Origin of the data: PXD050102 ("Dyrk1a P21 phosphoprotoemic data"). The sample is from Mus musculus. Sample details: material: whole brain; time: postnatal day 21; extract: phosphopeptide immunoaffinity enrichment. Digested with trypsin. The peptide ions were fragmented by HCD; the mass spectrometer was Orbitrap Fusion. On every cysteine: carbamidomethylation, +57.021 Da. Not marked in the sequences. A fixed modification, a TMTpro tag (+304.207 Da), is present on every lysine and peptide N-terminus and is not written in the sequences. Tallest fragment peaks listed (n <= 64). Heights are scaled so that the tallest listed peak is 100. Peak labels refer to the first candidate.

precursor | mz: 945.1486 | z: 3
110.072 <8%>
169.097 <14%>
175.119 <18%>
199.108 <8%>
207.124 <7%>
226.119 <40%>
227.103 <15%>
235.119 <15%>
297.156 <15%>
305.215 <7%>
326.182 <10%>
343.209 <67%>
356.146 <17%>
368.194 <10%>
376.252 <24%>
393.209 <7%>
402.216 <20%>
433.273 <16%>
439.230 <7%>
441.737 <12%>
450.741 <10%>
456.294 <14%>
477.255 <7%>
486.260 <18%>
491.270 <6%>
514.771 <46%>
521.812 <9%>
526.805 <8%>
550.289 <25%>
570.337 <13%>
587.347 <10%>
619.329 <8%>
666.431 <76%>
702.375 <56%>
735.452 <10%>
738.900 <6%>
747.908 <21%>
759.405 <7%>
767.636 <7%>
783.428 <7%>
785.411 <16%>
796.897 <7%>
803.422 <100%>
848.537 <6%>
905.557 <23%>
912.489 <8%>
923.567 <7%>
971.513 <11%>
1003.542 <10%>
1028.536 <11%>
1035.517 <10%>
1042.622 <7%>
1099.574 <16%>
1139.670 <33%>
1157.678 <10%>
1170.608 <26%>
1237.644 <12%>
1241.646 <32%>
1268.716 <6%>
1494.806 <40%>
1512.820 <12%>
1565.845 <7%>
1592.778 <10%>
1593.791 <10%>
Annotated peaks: 110.07 (immonium H); 169.10 (PA internal); 175.12 (y_1); 199.11 (TP internal); 207.12 (PH-CO internal); 226.12 (PAG internal); 227.10 (PE internal); 235.12 (PH internal); 297.16 (PAGA internal); 305.22 (cleaved tag); 326.18 (y_3-NH3); 343.21 (y_3); 356.15 (PEE internal); 368.19 (PAGAA internal); 376.25 (b_1); 433.27 (b_2); 439.23 (PAGAAA internal); 456.29 (y_4); 521.81 (y_10-H3PO4 2+); 570.34 (y_11-H3PO4 2+); 587.35 (b_4); 619.33 (y_11 2+); 666.43 (y_6); 702.38 (b_5); 735.45 (y_7-H3PO4); 747.91 (y_14-H3PO4 2+); 783.43 (y_15-H3PO4 2+); 785.41 (b_6-H2O); 796.90 (y_14 2+); 803.42 (b_6); 848.54 (y_8-H3PO4); 905.56 (y_9-H3PO4); 912.49 (prec-H3PO4 3+); 971.51 (b_8); 1003.54 (y_9); 1028.54 (b_9); 1035.52 (b_20-H3PO4 2+); 1042.62 (y_10-H3PO4); 1099.57 (b_10); 1139.67 (y_11-H3PO4); 1170.61 (b_11); 1237.64 (y_11); 1241.65 (b_12); 1268.72 (y_12-H3PO4); 1494.81 (y_14-H3PO4); 1565.85 (y_15-H3PO4); 1592.78 (y_14); 1593.79 (y_14 isotope)
Suggested sequence: AGPGDTPAGAAAPEEPHGLS[+79.9663]PLLPAR (99%)
Mods: phosphorylation on S20
Formula: C115[13C]7H195N32[15N]2O41P
Monoisotopic mass: 2832.4132 Da
Explained intensity: 82%
Bond coverage: 16 of 25
Source protein: Potassium channel subfamily T member 1 (Kcnt1, Q6ZPR4)
Precursor neutral mass: 2832.424 Da
Order taken from the database: P3-G4, P7-A8, P13-E15, P16-H17, G18-S20, P21-L22, P24-A25